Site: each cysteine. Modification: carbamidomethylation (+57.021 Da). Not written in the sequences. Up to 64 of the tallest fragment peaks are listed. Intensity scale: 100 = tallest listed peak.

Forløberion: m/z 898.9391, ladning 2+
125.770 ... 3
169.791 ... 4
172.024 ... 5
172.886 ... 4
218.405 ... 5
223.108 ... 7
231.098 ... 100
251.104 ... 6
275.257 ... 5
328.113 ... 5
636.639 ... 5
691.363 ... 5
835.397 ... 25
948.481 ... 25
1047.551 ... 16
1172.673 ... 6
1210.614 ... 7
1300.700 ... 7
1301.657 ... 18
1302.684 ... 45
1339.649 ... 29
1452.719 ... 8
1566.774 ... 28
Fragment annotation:
  231.098 y2 +PD
  835.397 b8
  948.481 b9 +L
  1047.551 b10 +V
  1210.614 b11 +Y
  1339.649 b12 +E
  1566.774 b14 +LN
  328.113 y3-NH3
Candidate: VLDSPDAHLVYELNPD 90%
Chemical formula: C80H121N19O28
Precursor mass error: +0.4 ppm
Cleavages seen: 6 of 15
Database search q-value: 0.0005
Protein: Asparagine--tRNA ligase, cytoplasmic (LOC113503013, A0A7E5WIQ6)
Precursor neutral mass: 1795.864 Da
Cleavage: one end was not made by the enzyme

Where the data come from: Species listed for the study: Spodoptera frugiperda and Trichoplusia ni. The sample: strain: High Five; material: cells; extract: tryptic peptides, high pH reversed-phase prefractionated; method: MaxQuant Andromeda peak list, HCD FTMS. Proteins were subjected to digestion with trypsin. Peaks come from MaxQuant's processed lists, in which most multiply charged fragments are given as 1+.